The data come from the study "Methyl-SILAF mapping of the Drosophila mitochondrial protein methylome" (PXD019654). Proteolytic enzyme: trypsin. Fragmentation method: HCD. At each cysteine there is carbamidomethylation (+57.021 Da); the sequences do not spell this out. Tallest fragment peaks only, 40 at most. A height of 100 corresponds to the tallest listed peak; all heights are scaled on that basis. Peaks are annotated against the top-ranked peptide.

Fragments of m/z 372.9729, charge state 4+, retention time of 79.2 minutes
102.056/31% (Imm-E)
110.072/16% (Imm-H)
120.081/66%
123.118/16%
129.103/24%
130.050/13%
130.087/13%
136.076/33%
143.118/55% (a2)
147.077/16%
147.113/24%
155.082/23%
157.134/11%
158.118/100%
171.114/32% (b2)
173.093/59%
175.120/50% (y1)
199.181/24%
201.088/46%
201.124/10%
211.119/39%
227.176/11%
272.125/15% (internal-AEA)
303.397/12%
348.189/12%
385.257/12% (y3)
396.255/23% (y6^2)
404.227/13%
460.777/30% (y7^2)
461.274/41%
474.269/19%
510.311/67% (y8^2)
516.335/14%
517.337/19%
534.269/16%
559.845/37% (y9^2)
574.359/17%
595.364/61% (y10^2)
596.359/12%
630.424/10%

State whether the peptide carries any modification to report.
Nope.

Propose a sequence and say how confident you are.
VAEAVVEHLRPIR
ID confidence: very high, 99%
Not ruled out: none in contention

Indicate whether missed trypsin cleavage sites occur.
None.

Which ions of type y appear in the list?
y1, y3, y6, y7, y8, y9 and y10.

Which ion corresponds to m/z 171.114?
m/z 171.114 is b2: the first 2 residues (VA), charge 1+.